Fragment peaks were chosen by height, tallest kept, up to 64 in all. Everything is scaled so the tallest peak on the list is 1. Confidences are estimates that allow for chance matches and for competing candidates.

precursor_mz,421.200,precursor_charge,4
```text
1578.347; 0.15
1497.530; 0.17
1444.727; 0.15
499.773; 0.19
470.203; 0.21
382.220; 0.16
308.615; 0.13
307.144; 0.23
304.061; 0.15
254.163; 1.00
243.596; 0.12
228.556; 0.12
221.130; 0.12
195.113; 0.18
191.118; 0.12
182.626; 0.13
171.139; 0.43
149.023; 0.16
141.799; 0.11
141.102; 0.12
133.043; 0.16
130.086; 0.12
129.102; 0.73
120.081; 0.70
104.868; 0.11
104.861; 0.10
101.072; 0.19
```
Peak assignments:
* 101.072 = immonium Q
* 129.102 = y1-H2O
* 130.086 = y1-NH3
* 133.043 = immonium C(cam)
* 254.163 = b2
* 307.144 = y2
* 382.220 = b3
* 470.203 = y3
Sequence: RPQLDKDQC(+57.02)AYC(+57.02)K
Reliability: 0.90
Cleavages seen: 4 of 12 | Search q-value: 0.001 | Observed mass: 1680.771 Da | Order taken from the database: R1-P2, L4-A10, C12-K13

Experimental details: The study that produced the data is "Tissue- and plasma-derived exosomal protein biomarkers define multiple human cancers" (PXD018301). Organisms in this study: Homo sapiens and Mus musculus. The sample: strain: AsPC-1 (pancreatic cancer cell line); material: exosomes from cell culture supernatant; extract: sequential ultracentrifugation, tryptic digest. Peptides were produced with trypsin as the protease. Fragmentation technique: HCD.